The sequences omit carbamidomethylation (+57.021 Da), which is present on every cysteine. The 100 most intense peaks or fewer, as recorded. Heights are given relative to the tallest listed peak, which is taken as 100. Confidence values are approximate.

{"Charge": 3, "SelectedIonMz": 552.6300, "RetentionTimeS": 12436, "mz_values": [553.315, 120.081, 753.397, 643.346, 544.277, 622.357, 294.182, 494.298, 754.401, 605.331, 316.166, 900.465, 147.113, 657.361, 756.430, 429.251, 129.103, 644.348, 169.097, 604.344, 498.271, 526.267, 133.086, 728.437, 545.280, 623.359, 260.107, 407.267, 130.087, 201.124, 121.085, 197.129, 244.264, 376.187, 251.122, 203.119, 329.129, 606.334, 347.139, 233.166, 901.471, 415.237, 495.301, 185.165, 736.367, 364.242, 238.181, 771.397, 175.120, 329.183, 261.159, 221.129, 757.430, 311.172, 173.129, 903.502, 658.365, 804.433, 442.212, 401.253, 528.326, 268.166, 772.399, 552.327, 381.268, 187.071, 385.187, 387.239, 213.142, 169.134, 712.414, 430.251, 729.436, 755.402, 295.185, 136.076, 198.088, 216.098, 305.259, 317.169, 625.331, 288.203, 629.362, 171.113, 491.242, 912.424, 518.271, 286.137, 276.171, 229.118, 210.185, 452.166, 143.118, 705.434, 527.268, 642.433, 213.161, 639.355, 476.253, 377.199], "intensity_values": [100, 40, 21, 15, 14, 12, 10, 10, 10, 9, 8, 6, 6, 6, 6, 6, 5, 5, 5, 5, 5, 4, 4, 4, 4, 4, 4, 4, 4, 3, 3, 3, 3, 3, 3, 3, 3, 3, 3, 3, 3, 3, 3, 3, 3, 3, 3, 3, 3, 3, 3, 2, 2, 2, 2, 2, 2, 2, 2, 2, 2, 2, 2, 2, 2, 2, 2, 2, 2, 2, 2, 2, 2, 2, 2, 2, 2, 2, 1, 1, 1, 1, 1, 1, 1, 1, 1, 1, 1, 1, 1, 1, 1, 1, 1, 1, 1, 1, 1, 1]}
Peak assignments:
- imm. F, 120.08
- imm. F 13C, 121.09
- y1-H2O, 129.10
- y1-NH3, 130.09
- y1, 147.11
- internal PA, 169.10
- a2, 169.13
- internal SL-CO, 173.13
- b2, 197.13
- internal QS-H2O, 198.09
- internal SL, 201.12
- internal QS, 216.10
- internal LD, 229.12
- internal FL-CO, 233.17
- internal MQ, 260.11
- internal FL, 261.16
- b3, 268.17
- y2-H2O, 276.17
- y2, 294.18
- y2 13C, 295.19
- internal QSL-H2O, 311.17
- internal PAF, 316.17
- internal PAF 13C, 317.17
- internal MQS-H2O, 329.13
- internal QSL, 329.18
- internal MQS, 347.14
- internal FLD, 376.19
- y6²⁺, 377.20
- a4, 387.24
- y3, 407.27
- b4, 415.24
- internal PAFL, 429.25
- internal PAFL 13C, 430.25
- internal QSLF, 476.25
- y4, 494.30
- y4 13C, 495.30
- y8-H2O²⁺, 498.27
- internal PAFLD, 544.28
- internal PAFLD 13C, 545.28
- y5-H2O, 604.34
- y5-NH3, 605.33
- y5-NH3 13C, 606.33
- y5, 622.36
- y5 13C, 623.36
- b6-H2O, 625.33
- b6, 643.35
- b6 13C, 644.35
- internal PAFLDL, 657.36
- internal PAFLDL 13C, 658.37
- a7, 728.44
- a7 13C, 729.44
- y6-NH3, 736.37
- y6, 753.40
- y6 13C, 754.40
- y6 13C2, 755.40
- b7, 756.43
- b7 13C, 757.43
- y7, 900.47
- y7 13C, 901.47
- b8, 903.50
Candidate peptides: {"VPAFLDLFMQSLFK": 0.90}
Modified residues: none | Calculated monoisotopic mass: 1654.8793 Da | Cleavages seen: 11 of 13 | Protein: Negative elongation factor C/D (NELFCD, Q8IXH7) | Location: 330-343 | Organism: Homo sapiens | Order taken from the database: V1-P2, L5-D6

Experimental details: Derived from Homo sapiens. Conditions of this sample: run type: fraction series; strain: HEK293; material: cells; dose: 250 µg peptide; fraction: 04. enzyme=trypsin. Fragmentation method: HCD.